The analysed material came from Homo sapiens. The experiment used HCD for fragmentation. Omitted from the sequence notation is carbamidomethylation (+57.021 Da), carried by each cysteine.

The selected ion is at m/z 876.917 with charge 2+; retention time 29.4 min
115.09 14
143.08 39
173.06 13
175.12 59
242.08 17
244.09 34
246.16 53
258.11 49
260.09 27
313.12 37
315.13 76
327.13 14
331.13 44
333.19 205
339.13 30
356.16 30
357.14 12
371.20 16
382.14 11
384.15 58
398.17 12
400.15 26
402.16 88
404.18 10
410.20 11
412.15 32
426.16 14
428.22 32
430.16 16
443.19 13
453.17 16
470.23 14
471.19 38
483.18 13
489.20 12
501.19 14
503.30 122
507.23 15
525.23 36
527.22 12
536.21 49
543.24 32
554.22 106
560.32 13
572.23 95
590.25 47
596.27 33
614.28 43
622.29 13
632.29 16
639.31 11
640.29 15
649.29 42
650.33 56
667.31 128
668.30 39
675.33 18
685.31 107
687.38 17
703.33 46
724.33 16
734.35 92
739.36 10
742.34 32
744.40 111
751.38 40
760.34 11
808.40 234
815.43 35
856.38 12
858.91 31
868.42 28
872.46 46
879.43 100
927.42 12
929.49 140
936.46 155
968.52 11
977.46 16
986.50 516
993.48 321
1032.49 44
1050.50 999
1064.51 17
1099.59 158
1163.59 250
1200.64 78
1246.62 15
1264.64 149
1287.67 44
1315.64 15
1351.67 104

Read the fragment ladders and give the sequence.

The uncharged mass of the precursor at m/z 876.917 (2+) is 1751.819 Da.

y series (read from the C-terminus; start 19.018, water plus a proton):
y1 175.12: +156.10 = R
y2 246.16: +71.04 = A
y3 333.19: +87.03 = S
y5 503.30: +170.11 = tentatively A + V, or G + L/I, order unknown
y6 650.33: +147.03 = M(+15.99)
y7 751.38: +101.05 = T
y8 808.40: +57.02 = G
y9 879.43: +71.03 = A
y10 936.46: +57.03 = G
y11 993.48: +57.02 = G
y12 1050.50: +57.02 = G
y13 1163.59: +113.09 = L/I
y14 1264.64: +101.05 = T
y15 1351.67: +87.03 = S
The whole peptide (MH+) lies 401.16 above the last y ion, matching a gap (residues unknown)

b-ion series, N-terminus onward, starting at 1.007 (a proton):
b2 143.08: +142.07 = tentatively A + A
b3 258.11: +115.03 = D
b4 315.13: +57.02 = G
b5 402.16: +87.03 = S
b6 489.20: +87.04 = S
b7 590.25: +101.05 = T
b8 703.33: +113.08 = L/I
b9 760.34: +57.01 = G

The steps fix [142.07]DGSSTLGGGAGTM(+15.99)[170.11]SAR, where a mass stands for residues that they leave open. L stands for leucine or isoleucine, which have the same mass.

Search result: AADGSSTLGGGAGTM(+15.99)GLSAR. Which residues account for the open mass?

142.07 Da is AA, whose residues add up to 142.074.
170.11 Da is GL, whose residues add up to 170.106.
Its calculated mass is 1751.811 Da, and the precursor gives 1751.819.

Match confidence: firm, 99%
Annotation: y1 at 175.12 | y2 at 246.16 | y3 at 333.19 | y5 at 503.30 | y6 at 650.33 | y7 at 751.38 | y8 at 808.40 | y9 at 879.43 | y10 at 936.46 | y11 at 993.48 | y12 at 1050.50 | y13 at 1163.59 | y14 at 1264.64 | y15 at 1351.67 | b2 at 143.08 | b3 at 258.11 | b4 at 315.13 | b5 at 402.16 | b6 at 489.20 | b7 at 590.25 | b8 at 703.33 | b9 at 760.34 | y7-CH4SO at 687.38 | y7-NH3 at 734.35 | y8-CH4SO at 744.40 | y10-CH4SO at 872.46 | y11-CH4SO at 929.49 | y12-CH4SO at 986.50 | y12-H2O at 1032.49 | y13-CH4SO at 1099.59 | y14-CH4SO at 1200.64 | y14-H2O at 1246.62 | y15-CH4SO at 1287.67 | y17-H2O^2+ at 739.36 | b5-H2O at 384.15 | b6-H2O at 471.19 | b7-H2O at 572.23 | b8-H2O at 685.31 | b9-H2O at 742.34 | b11-H2O at 856.38 | b12-H2O at 927.42 | a2 at 115.09 | a8 at 675.33 | int(DG) at 173.06 | int(DGS-H2O) at 242.08 | int(ADG) at 244.09 | int(DGS) at 260.09 | int(ADGS) at 331.13